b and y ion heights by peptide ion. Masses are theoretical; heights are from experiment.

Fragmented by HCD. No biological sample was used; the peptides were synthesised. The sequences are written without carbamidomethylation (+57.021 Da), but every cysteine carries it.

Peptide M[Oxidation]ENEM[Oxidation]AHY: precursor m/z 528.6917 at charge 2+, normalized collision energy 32
182.081 <450> (y1+)
277.085 <470> (b2+)
319.140 <759> (y2+)
390.177 <440> (y3+)
391.128 <240> (b3+)
520.171 <170> (b4+)
537.213 <170> (y4+)
666.255 <380> (y5+)
780.298 <999> (y6+)
909.341 <270> (y7+)

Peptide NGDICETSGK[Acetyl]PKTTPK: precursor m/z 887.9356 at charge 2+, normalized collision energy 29
147.113 <200> (y1+)
172.072 <360> (b2+)
244.166 <719> (y2+)
287.099 <999> (b3+)
345.213 <180> (y3+)
400.183 <260> (b4+)
446.261 <190> (y4+)
671.409 <969> (y6+)
688.348 <500> (y12++)
744.890 <370> (y13++)
790.304 <90> (b7+)
802.403 <80> (y14++)
830.914 <100> (y15++)
841.514 <70> (y7+)
898.536 <310> (y8+)
985.568 <480> (y9+)
1086.615 <589> (y10+)
1215.658 <470> (y11+)
1375.689 <719> (y12+)
1488.773 <60> (y13+)
1531.706 <240> (b14+)

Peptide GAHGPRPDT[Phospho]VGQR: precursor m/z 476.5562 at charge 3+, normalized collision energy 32
129.066 <119> (b2+)
175.119 <333> (y1+)
266.125 <738> (b3+)
323.146 <250> (b4+)
360.199 <440> (y3+)
394.694 <167> (b8++)
420.199 <71> (b5+)
459.267 <440> (y4+)
553.261 <357> (y9++)
581.772 <999> (y10++)
788.380 <83> (b8+)
852.361 <83> (y7+)

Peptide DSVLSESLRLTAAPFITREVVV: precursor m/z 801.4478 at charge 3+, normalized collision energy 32
118.086 <205> (y1+)
203.066 <253> (b2+)
217.155 <361> (y2+)
302.135 <505> (b3+)
316.223 <12> (y3+)
415.219 <169> (b4+)
494.259 <180> (b9++)
502.251 <60> (b5+)
530.313 <373> (y9++)
550.801 <36> (b10++)
565.832 <24> (y10++)
601.325 <96> (b11++)
636.843 <72> (b12++)
672.362 <48> (b13++)
702.414 <217> (y6+)
786.467 <72> (y14++)
815.499 <277> (y7+)
843.009 <96> (y15++)
886.525 <313> (y16++)
951.046 <229> (y17++)
962.567 <229> (y8+)
979.539 <60> (b18++)
987.511 <108> (b9+)
994.562 <999> (y18++)
1044.060 <253> (b19++)
1051.104 <734> (y19++)
1059.620 <975> (y9+)
1093.594 <385> (b20++)
1100.639 <108> (y20++)
1130.657 <108> (y10+)
1143.129 <180> (b21++)
1201.694 <96> (y11+)
1272.679 <108> (b12+)
1343.717 <253> (b13+)
1415.826 <24> (y13+)

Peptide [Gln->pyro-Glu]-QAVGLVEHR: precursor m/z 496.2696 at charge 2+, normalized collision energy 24
175.119 <100> (y1+)
270.648 <30> (y4++)
282.145 <150> (b3+)
312.178 <290> (y2+)
327.190 <90> (y5++)
339.166 <559> (b4+)
355.701 <719> (y6++)
405.235 <559> (y7++)
441.220 <699> (y3+)
452.250 <519> (b5+)
540.289 <999> (y4+)
551.319 <120> (b6+)
653.373 <110> (y5+)
710.394 <420> (y6+)
817.420 <60> (b8+)

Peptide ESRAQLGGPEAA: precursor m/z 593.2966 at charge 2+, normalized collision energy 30
161.092 <340> (y2+)
217.082 <20> (b2+)
373.183 <70> (b3+)
387.187 <200> (y4+)
400.206 <130> (b8++)
444.209 <130> (y5+)
448.733 <160> (b9++)
501.230 <50> (y6+)
513.254 <410> (b10++)
548.773 <120> (b11++)
572.279 <250> (b5+)
614.314 <50> (y7+)
685.363 <440> (b6+)
742.384 <420> (b7+)
799.406 <999> (b8+)
813.410 <20> (y9+)
896.458 <30> (b9+)
1025.501 <430> (b10+)

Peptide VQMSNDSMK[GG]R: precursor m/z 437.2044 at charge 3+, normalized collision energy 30
175.119 <420> (y1+)
228.134 <939> (b2+)
274.652 <40> (y3++)
318.168 <50> (y4++)
359.175 <150> (b3+)
375.682 <80> (y5++)
417.257 <709> (y2+)
432.703 <90> (y6++)
446.207 <50> (b4+)
476.219 <200> (y7++)
541.740 <160> (y8++)
548.297 <879> (y3+)
560.250 <120> (b5+)
568.247 <120> (b9++)
635.329 <999> (y4+)
675.277 <80> (b6+)
750.356 <609> (y5+)
762.309 <20> (b7+)
864.399 <430> (y6+)
951.431 <669> (y7+)
1082.472 <30> (y8+)

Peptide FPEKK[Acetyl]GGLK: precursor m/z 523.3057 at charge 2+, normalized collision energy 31
147.113 <100> (y1+)
245.128 <50> (b2+)
317.218 <20> (y3+)
374.171 <20> (b3+)
374.240 <30> (y4+)
401.245 <30> (y7++)
449.771 <999> (y8++)
544.345 <70> (y5+)
672.440 <100> (y6+)
801.483 <190> (y7+)
898.536 <130> (y8+)
899.499 <80> (b8+)

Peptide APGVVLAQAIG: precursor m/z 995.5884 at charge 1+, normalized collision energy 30
169.097 <80> (b2+)
226.119 <120> (b3+)
325.187 <470> (b4+)
424.255 <579> (b5+)
537.340 <999> (b6+)
608.377 <639> (b7+)
736.435 <649> (b8+)
807.472 <649> (b9+)
920.556 <220> (b10+)

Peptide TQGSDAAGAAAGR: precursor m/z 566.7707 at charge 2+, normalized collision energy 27
230.114 <470> (b2+)
232.140 <30> (y2+)
287.135 <70> (b3+)
303.178 <40> (y3+)
374.167 <30> (b4+)
374.215 <70> (y4+)
445.252 <30> (y5+)
489.194 <40> (b5+)
502.273 <250> (y6+)
516.247 <60> (y12++)
560.231 <30> (b6+)
573.310 <220> (y7+)
631.268 <30> (b7+)
644.347 <140> (y8+)
759.374 <140> (y9+)
846.406 <110> (y10+)
903.428 <999> (y11+)

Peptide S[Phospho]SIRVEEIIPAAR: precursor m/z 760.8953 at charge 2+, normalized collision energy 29
175.119 <150> (y1+)
414.246 <160> (y4+)
524.223 <60> (b4+)
527.330 <60> (y5+)
577.338 <130> (y10++)
623.291 <60> (b5+)
633.880 <150> (y11++)
640.414 <110> (y6+)
677.396 <999> (y12++)
769.457 <150> (y7+)
881.376 <40> (b7+)
898.499 <100> (y8+)
997.568 <180> (y9+)
1107.545 <100> (b9+)
1346.672 <70> (b12+)

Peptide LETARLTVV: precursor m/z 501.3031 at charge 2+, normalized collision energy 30
118.086 <190> (y1+)
217.155 <110> (y2+)
243.134 <380> (b2+)
342.706 <30> (b6++)
344.182 <20> (b3+)
393.229 <70> (b7++)
442.764 <10> (b8++)
571.320 <40> (b5+)
587.388 <30> (y5+)
658.425 <100> (y6+)
684.404 <50> (b6+)
759.472 <999> (y7+)
785.452 <240> (b7+)
884.520 <180> (b8+)
888.515 <220> (y8+)

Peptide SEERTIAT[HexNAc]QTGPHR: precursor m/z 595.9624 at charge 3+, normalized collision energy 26
175.119 <509> (y1+)
217.082 <110> (b2+)
233.630 <130> (y4++)
394.201 <160> (b7++)
409.231 <440> (y3+)
466.252 <999> (y4+)
500.246 <450> (y7++)
567.300 <899> (y5+)
695.358 <220> (y6+)
716.357 <420> (b6+)
785.403 <200> (y12++)
787.394 <809> (b7+)

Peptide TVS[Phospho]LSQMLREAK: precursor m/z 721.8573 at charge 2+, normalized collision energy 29
147.113 <250> (y1+)
201.123 <330> (b2+)
218.150 <380> (y2+)
347.193 <110> (y3+)
368.122 <180> (b3+)
481.758 <90> (y8++)
503.294 <250> (y4+)
538.300 <270> (y9++)
568.238 <60> (b5+)
613.286 <80> (b10++)
616.378 <200> (y5+)
621.799 <589> (y10++)
747.418 <280> (y6+)
875.477 <310> (y7+)
962.509 <999> (y8+)
1075.593 <190> (y9+)
1225.565 <130> (b10+)
1242.591 <170> (y10+)
1296.602 <90> (b11+)